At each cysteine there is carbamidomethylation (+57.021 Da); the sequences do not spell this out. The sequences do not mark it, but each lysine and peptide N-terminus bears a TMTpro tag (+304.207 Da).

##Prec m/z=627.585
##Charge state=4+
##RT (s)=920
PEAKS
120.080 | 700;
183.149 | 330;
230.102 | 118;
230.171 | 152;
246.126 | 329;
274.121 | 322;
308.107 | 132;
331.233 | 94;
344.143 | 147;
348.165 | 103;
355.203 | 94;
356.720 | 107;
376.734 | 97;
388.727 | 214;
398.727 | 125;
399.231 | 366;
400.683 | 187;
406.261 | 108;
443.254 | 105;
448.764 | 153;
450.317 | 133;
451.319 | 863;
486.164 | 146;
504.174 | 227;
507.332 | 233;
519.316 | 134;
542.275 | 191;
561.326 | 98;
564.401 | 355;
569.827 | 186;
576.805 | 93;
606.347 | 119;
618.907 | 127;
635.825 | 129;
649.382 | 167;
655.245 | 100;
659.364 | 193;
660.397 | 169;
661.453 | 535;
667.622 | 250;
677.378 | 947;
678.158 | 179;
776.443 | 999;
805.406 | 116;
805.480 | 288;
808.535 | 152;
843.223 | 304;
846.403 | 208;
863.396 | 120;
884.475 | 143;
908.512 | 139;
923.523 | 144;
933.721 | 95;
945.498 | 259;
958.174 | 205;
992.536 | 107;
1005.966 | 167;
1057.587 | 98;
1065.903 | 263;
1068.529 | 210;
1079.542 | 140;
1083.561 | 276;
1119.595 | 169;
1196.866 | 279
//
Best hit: VDSAVFCLCLDDFPIK (99%)
PTMs: only the fixed ones; Molecular formula: C101[13C]14H181N21[15N]4O32S2; Intensity explained: 42%; Taxon: Homo sapiens; Order not fixed by the main ion series: V1-D2, L8-D12
Peak identities: 451.319: y1, 564.401: y2, 661.453: y3, 331.233: y3++, 808.535: y4, 519.316: b2, 606.347: b3, 677.378: b4, 776.443: b5, 923.523: b6, 1083.561: b7, 659.364: b4-H2O, 649.382: a4, 344.143: LDD internal, 504.174: CLDD internal, 120.080: imm F

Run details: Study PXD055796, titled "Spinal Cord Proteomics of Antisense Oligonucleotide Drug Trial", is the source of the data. The sample material stems from Homo sapiens. Proteins were digested with trypsin. The fragmentation method was HCD, and the measurements were made on Orbitrap Astral.